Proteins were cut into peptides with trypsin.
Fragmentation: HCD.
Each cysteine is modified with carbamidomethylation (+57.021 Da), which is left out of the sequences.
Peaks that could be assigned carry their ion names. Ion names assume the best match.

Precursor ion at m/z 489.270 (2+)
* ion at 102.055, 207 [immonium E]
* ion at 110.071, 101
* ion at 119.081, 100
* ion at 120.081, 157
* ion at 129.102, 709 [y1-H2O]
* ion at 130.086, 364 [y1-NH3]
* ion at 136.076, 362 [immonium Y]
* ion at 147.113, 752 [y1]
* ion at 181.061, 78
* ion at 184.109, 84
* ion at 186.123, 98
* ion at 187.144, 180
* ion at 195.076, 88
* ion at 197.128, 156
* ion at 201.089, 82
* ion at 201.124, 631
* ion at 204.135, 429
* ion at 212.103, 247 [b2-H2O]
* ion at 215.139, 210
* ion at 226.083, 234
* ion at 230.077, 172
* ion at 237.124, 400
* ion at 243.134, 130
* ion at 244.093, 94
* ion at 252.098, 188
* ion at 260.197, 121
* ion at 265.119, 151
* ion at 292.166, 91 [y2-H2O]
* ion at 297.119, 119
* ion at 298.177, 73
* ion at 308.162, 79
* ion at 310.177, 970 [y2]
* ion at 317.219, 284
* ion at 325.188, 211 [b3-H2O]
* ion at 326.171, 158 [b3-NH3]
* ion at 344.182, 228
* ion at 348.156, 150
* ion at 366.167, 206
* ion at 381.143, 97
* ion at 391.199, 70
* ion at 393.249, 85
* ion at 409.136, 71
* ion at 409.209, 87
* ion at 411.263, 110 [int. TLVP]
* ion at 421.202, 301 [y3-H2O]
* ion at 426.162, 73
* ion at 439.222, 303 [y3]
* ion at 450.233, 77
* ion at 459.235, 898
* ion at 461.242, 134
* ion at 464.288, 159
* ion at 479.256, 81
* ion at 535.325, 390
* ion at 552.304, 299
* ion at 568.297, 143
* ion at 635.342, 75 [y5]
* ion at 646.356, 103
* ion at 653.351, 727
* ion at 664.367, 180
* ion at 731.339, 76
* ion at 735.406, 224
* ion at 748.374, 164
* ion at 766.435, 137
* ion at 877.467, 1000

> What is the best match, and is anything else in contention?
QTLVPEYK
Confidence: fairly high, 95%
Looks chimeric with: ENAEAFLGK, charge 2, m/z 489.75; its peaks: 204.135 y2 | 244.093 b2 | 317.219 y3 | 464.288 y4 | 535.325 y5 | 664.367 y6 | 735.406 y7